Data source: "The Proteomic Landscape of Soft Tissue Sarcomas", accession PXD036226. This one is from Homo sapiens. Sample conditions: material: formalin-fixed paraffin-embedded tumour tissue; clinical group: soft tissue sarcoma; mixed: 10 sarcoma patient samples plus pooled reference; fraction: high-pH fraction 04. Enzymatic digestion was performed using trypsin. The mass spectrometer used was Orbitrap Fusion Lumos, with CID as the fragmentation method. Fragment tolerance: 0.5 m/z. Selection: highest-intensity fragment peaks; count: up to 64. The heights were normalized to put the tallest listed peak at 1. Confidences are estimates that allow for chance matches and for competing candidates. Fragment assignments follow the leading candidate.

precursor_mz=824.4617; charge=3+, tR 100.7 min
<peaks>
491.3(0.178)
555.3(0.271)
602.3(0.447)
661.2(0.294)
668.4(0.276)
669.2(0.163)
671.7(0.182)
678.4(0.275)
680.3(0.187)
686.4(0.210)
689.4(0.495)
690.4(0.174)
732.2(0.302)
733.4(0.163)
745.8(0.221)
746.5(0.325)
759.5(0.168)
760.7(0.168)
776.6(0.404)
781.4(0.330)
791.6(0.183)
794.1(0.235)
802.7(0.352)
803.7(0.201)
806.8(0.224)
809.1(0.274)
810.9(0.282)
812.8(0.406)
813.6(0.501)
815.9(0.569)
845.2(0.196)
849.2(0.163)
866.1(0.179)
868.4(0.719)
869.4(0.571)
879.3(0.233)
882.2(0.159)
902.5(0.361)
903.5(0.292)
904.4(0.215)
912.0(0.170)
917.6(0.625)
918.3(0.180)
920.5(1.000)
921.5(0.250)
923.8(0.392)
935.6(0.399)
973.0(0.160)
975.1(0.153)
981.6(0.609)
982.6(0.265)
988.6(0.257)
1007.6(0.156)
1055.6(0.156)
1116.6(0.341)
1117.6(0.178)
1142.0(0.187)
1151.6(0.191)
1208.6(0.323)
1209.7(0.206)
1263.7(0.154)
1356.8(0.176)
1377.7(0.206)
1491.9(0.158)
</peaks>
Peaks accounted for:
555.3: y4
668.4: y5 +I
781.4: y6 +L
868.4: y7 +S
981.6: y8 +L
491.3: y8(2+)
1151.6: y10 +GI
1208.6: y11 +G
678.4: y12(2+) +F
776.6: y14(2+) +PV
732.2: b6
920.5: b8 +ST
1116.6: b10 +PV
1263.7: b11 +F
1377.7: b13 +GG
689.4: b13(2+)
745.8: b14(2+) +I
802.7: b15(2+) +L
902.5: b17(2+) or b8-H2O
921.5: b8+i
982.6: y8+i
1117.6: b10+i
1209.7: y11+i
Assignment: (tmt)-VSGTSASTPVFGGILSLINEHR
Certainty: near certain
Chemical formula: C106[13C]4H180N29[15N]O34
Monoisotopic mass: 2470.3383 Da
Mass error: +10.1 ppm
Explained intensity: 43%
Bond coverage: 11 of 21
Protein: Tripeptidyl-peptidase 1 (TPP1, O14773)
Residues the ladder does not order: V1-A6, S7-T8, P9-V10, N19-R22